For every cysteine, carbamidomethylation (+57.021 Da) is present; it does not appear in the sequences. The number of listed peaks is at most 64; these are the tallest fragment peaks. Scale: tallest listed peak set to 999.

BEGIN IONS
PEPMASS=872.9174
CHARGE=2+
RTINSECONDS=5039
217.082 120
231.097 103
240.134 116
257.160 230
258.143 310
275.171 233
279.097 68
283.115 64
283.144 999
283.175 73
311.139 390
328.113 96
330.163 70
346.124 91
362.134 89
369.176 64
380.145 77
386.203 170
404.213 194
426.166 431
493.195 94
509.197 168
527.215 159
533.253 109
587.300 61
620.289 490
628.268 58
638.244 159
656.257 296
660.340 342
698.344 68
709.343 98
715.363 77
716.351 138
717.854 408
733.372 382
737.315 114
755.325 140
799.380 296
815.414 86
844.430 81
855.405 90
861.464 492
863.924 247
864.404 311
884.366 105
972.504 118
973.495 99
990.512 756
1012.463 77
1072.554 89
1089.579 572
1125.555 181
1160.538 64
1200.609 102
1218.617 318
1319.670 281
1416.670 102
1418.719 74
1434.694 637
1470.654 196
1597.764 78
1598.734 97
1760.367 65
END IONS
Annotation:
y2 +QK 275.171
y3 +E 404.213
y4 +E 533.253
y5 +S 620.289
y6 +L 733.372
y7 +K 861.464
y8 +E 990.512
y9 +V 1089.579
y10 +E 1218.617
y11 +T 1319.670
y11²⁺ 660.340
y12 +D 1434.694
y12²⁺ 717.854
y13 +Y 1597.764
y13²⁺ 799.380
b2 +FY 311.139
b3 +D 426.166
b4 +T 527.215
b5 +E 656.257
b6 +V 755.325
b7 +E 884.366
b8 +K 1012.463
b9 +L 1125.555
b12 +SEE 1470.654
b13 +Q 1598.734
y2-H2O 257.160
y2-NH3 258.143
y3-H2O 386.203
y6-H2O 715.363
y6-NH3 716.351
y8-H2O 972.504
y8-NH3 973.495
y9-NH3 1072.554
y10-H2O 1200.609
y12-H2O 1416.670
y12-NH3²⁺ 709.343
b4-H2O 509.197
b5-H2O 638.244
b6-H2O 737.315
a2 283.144
precursor-NH3²⁺ 864.404
DT internal 217.082
TE internal 231.097
YD internal 279.097
DTE-H2O internal 328.113
DTE internal 346.124
YDT-H2O internal 362.134
YDT internal 380.145
Best candidate: FYDTEVEKLSEEQK - confident, 99%
PTMs: none; Calculated monoisotopic mass: 1743.8203 Da; Explained intensity: 89%; Bond coverage: 13 of 13; Protein: Fructose-1,6-bisphosphate aldolase/phosphatase (fbp, O67659); Organism: Aquifex aeolicus

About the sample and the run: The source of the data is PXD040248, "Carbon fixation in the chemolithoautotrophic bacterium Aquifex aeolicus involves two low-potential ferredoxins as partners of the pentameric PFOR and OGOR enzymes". The biological material was derived from Aquifex aeolicus. Sample conditions: strain: VF5; material: cells; medium: SME mineral medium with H2/CO2 and thiosulfate; time: late exponential phase; extract: soluble fraction. The proteins were cleaved with trypsin. These are HCD spectra acquired on Q Exactive.